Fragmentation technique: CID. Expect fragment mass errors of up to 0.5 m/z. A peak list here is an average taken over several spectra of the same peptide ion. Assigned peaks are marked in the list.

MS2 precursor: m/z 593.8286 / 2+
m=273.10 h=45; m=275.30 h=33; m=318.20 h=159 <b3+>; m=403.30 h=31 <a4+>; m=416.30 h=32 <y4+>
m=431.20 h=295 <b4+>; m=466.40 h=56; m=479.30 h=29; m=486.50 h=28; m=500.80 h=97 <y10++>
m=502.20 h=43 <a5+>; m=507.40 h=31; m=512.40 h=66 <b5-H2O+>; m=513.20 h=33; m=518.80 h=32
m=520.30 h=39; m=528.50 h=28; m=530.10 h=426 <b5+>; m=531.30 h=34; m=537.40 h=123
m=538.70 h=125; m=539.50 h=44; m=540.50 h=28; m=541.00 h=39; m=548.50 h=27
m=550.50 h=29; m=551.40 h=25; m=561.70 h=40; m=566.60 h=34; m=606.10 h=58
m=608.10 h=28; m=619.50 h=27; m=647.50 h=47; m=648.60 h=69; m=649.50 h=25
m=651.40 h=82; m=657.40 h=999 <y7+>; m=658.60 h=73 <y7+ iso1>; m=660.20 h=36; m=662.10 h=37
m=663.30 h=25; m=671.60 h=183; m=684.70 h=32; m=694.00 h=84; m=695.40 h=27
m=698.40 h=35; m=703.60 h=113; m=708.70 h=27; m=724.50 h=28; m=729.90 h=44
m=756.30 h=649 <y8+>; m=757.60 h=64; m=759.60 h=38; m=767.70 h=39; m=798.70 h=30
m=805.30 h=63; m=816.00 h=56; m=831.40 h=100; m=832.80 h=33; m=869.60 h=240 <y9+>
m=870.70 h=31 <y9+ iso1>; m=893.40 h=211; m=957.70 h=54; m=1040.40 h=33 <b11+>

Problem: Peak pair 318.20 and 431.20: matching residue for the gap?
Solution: They sit 113.00 apart, and that matches leucine or isoleucine (L/I) (residue mass 113.08).

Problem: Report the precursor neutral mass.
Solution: Evaluating 2 × (m/z − 1.00728) gives 1185.643 Da.

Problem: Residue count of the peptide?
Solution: 12 residues.

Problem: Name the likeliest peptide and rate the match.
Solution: DAMIVPGSGLVK (99%)

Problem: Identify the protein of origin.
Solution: 3-isopropylmalate dehydratase (leu2, O14289), residues 385 to 396.

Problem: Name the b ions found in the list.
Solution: b3, b4, b5 and b11.

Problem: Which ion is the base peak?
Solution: That's y7+ at m/z 657.40, in other words the last 7 residues (PGSGLVK), charge 1+.

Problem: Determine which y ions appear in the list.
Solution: y4, y7, y8, y9 and y10.